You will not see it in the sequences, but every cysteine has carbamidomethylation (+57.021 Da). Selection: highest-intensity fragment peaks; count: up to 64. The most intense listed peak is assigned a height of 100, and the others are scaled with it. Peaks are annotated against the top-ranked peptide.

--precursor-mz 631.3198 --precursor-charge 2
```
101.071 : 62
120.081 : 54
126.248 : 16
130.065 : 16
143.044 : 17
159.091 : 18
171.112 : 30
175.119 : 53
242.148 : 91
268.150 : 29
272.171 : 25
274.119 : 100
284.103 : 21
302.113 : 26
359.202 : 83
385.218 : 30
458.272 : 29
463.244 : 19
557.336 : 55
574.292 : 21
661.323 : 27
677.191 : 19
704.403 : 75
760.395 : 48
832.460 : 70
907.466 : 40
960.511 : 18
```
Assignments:
  175.119 y1 +R
  272.171 y2 +P
  359.202 y3 +S
  458.272 y4 +V
  557.336 y5 +V
  704.403 y6 +F
  832.460 y7 +Q
  960.511 y8 +Q
  302.113 b2 +DW
  284.103 b2-H2O
  274.119 a2
  101.071 imm(Q)
  120.081 imm(F)
  159.091 imm(W)
Possible peptides:
1. DWQQFVVSPR	99%
Chemical formula: C58H84N16O16; Calculated monoisotopic mass: 1260.6251 Da; Error: -0.1 ppm; Matched intensity: 63%; Bonds covered: 8 of 9; Order not shown by the fragments: D1-W2
Another precursor seems to contribute: GLALFVSGDNLR/2 at m/z 631.35, with b2 171.112, b3 242.148, y5 574.292, y6 661.323, y7 760.395, y8 907.466

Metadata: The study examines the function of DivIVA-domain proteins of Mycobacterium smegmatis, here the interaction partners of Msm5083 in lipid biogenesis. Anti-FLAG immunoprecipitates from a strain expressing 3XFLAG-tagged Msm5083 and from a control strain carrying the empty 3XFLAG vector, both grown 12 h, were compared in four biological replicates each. Sample conditions: organism: Mycobacterium smegmatis; material: cell lysate immunoprecipitate; treatment: anti-FLAG pull-down; time: 12 h growth. enzyme=trypsin. Peptides were fragmented with HCD and the spectra were recorded on orbitrap.